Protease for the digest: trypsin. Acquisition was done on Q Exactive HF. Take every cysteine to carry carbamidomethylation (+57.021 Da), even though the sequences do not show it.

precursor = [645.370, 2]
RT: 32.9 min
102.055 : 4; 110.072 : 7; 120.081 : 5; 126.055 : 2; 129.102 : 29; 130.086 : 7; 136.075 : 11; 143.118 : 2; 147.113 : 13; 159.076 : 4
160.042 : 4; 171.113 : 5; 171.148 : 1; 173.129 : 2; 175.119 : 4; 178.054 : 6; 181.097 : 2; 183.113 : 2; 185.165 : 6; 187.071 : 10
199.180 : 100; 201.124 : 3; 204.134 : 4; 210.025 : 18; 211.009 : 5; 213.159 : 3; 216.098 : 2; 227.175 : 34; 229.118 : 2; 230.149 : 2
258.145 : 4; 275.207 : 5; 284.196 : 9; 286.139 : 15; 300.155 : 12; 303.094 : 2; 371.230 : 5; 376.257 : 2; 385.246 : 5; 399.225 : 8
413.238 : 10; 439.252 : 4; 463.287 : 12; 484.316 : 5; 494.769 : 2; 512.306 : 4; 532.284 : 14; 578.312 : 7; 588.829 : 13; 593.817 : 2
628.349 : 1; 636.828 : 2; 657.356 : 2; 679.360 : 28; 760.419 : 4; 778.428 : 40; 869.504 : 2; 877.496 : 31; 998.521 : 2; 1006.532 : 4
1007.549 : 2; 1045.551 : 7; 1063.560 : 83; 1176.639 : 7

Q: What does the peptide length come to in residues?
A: Length: 12 residues.

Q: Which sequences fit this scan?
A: LLGEVVTDSTKK
Posterior probability: 99%

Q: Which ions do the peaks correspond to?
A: a2+ (199.180), y10+ (1063.560), y7+ (778.428), b2+ (227.175), y8+ (877.496), y1-H2O+ (129.102), y6+ (679.360), int(GEV) (286.139), y10++ (532.284), y11++ (588.829), y1+ (147.113), int(LGE) (300.155), y4+ (463.287), b4+ (413.238), int(GE) (187.071), b3+ (284.196), int(LGEV) (399.225), y5+ (578.312), y10-H2O+ (1045.551), y11+ (1176.639), y1-NH3+ (130.086), int(LG) (171.113), a4+ (385.246), a5+ (484.316), y2+ (275.207), y9+ (1006.532), b5+ (512.306), y7-H2O+ (760.419), y8++ (439.252), int(GE-CO) (159.076), imm E (102.055), int(VT) (201.124), y3+ (376.257), int(TK) (230.149), int(EV) (229.118), int(VT-CO) (173.129), int(VT-H2O) (183.113), int(LG-CO) (143.118), y9-H2O++ (494.769)

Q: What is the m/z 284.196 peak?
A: The peak at m/z 284.196 is assigned to b3+, which represents the first 3 residues (LLG), charge 1+.